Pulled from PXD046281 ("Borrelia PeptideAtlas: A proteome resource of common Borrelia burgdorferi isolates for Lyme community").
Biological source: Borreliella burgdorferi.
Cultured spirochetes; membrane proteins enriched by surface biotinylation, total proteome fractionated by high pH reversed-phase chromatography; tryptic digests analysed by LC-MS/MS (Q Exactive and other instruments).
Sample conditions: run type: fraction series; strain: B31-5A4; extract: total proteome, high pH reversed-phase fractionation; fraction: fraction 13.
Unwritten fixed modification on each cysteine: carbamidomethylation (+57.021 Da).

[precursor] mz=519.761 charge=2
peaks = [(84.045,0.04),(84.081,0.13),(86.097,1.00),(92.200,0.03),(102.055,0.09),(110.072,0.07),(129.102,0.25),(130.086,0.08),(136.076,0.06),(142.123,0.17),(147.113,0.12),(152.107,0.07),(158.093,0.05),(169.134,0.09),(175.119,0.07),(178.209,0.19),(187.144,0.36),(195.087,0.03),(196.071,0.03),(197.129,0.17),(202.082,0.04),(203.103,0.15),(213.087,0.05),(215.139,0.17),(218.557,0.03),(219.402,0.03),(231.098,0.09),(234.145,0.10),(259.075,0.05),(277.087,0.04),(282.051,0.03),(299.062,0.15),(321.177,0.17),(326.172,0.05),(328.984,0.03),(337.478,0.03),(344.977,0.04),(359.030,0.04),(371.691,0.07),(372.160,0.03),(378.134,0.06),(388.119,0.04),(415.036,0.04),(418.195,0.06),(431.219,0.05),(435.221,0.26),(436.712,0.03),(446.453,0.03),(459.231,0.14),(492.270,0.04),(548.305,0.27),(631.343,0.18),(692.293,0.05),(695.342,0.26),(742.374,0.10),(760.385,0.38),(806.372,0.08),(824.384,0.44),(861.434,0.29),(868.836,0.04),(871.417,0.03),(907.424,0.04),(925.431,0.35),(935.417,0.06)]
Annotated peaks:
147.113,y1
234.145,y2
321.177,y3
435.221,y4
548.305,y5
695.342,y6
824.384,y7
925.431,y8
215.139,b2
129.102,y1-18
130.086,y1-17
418.195,y4-17
631.343,y6-64
760.385,y7-64
806.372,y7-18
861.434,y8-64
907.424,y8-18
197.129,b2-18
326.172,b3-18
187.144,a2
202.082,internal NS
203.103,internal TE-28
213.087,internal TE-18
231.098,internal TE
259.075,internal EM[Oxidation]-18
277.087,internal EM[Oxidation]
378.134,internal TEM[Oxidation]
84.045,E-18 immonium
84.081,K-17 immonium
86.097,L/I immonium
102.055,E immonium
Best hit: LTEM[Oxidation]INSSK (99%)
Modifications: oxidation on M4
Formula: C42H75N11O17S
Bond coverage: 8 of 8
Residues the ladder does not order: none